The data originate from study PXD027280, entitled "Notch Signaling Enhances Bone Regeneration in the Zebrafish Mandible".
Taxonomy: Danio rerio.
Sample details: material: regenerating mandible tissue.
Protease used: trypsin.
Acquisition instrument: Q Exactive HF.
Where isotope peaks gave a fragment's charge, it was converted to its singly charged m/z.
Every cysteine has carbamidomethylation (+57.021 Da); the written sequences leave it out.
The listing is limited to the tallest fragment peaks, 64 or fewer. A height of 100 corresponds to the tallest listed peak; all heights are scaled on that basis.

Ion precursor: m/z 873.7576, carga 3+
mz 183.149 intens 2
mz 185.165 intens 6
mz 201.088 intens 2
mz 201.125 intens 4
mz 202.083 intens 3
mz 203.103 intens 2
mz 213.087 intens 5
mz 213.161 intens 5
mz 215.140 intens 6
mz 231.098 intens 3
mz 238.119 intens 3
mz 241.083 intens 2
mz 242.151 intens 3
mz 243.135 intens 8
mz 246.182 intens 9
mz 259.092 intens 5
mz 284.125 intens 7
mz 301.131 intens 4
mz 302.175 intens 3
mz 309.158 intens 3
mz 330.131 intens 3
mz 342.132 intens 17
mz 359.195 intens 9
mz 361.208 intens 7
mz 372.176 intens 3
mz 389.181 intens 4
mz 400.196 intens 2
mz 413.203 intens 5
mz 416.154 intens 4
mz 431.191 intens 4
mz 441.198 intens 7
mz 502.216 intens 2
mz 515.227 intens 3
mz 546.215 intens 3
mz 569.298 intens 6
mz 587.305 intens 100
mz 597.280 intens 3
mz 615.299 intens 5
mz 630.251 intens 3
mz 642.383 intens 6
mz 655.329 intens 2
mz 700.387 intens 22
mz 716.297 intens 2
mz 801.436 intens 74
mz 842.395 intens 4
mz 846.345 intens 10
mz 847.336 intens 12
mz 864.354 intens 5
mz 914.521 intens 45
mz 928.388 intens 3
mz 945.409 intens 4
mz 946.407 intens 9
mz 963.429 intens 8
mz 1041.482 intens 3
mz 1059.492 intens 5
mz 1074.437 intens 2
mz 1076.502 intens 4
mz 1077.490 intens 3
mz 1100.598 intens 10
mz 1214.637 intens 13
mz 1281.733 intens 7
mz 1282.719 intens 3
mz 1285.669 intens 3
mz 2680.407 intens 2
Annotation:
* 246.18 = y2+ +VK
* 361.21 = y3+ +D
* 587.31 = y5+ +PE
* 700.39 = y6+ +L
* 801.44 = y7+ +T
* 914.52 = y8+ +L
* 1100.60 = y9+ +W
* 1214.64 = y10+ +N
* 1285.67 = y11+ +A
* 231.10 = b2+ +ET
* 864.35 = b7+
* 963.43 = b8+ +V
* 1076.50 = b9+ +I
* 569.30 = y5-H2O+
* 213.09 = b2-H2O+
* 284.13 = b3-H2O+
* 431.19 = b4-H2O+
* 546.22 = b5-H2O+
* 846.35 = b7-H2O+
* 945.41 = b8-H2O+
* 203.10 = a2+
* 185.17 = int. VI-CO
* 201.09 = int. EA
* 213.16 = int. VI
* 215.14 = int. LT
* 241.08 = int. EE-H2O
* 243.14 = int. IE
* 259.09 = int. EE
* 301.13 = int. NW
* 330.13 = int. EEA
* 342.13 = int. PED
* 372.18 = int. IEE
* 400.20 = int. NWV
* 416.15 = int. DNW
* 441.20 = int. PEDV
* 515.23 = int. DNWV
Possible sequences: {"ETAFDNWVIEEANWLTLPEDVK": "very strong, 99%"}
Modifications: none; Molecular formula: C120H175N27O39; Calculated mass: 2618.2540 Da; Precursor mass error: -1.2 ppm; Cleavages seen: 13 of 21; Protein's organism: Danio rerio; Neutral mass: 2618.251 Da; Order not fixed by the main ion series: E1-T2, A3-W7, P18-E19, V21-K22